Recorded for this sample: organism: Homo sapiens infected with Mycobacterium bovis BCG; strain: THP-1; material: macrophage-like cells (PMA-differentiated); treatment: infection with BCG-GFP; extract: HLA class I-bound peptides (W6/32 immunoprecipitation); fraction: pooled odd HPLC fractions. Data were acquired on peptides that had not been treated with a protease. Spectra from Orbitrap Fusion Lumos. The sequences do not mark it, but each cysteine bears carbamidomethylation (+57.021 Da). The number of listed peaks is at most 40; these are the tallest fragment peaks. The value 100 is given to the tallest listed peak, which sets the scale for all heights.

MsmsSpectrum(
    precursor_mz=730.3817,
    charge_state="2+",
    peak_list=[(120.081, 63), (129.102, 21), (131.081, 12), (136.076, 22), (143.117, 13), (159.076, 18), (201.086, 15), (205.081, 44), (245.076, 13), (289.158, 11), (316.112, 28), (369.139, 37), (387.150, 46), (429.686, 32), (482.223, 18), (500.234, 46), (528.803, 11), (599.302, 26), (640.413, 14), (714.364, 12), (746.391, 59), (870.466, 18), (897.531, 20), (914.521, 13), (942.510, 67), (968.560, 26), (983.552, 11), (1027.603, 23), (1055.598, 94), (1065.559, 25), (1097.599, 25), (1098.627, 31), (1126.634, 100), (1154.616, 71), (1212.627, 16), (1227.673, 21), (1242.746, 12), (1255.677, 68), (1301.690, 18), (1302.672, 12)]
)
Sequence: SAFGNLRPVLAEDA
P(correct): 99%
Modifications: none
Calculated monoisotopic mass: 1458.7467 Da
Precursor error: +1.5 ppm
Cleavages seen: 10 of 13
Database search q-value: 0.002
Protein match: Integrin alpha-M (ITGAM, P11215)
Location: 743-756
Observed mass: 1458.749 Da
Order not fixed by the main ion series: S1-A2, P8-V9, D13-A14
Labelled peaks: 120.081 -> immonium F, 131.081 -> a2+, 159.076 -> b2+, 201.086 -> int AE, 205.081 -> y2+, 245.076 -> int ED, 316.112 -> y3-H2O+, 387.150 -> y4-H2O+, 500.234 -> y5-H2O+, 599.302 -> y6-H2O+, 714.364 -> y7+, 746.391 -> b7+, 870.466 -> y8+, 914.521 -> a9+, 942.510 -> b9+, 983.552 -> y9+, 1027.603 -> a10+, 1055.598 -> b10+, 1097.599 -> y10+, 1126.634 -> b11+, 1154.616 -> y11+, 1255.677 -> b12+, 1301.690 -> y12+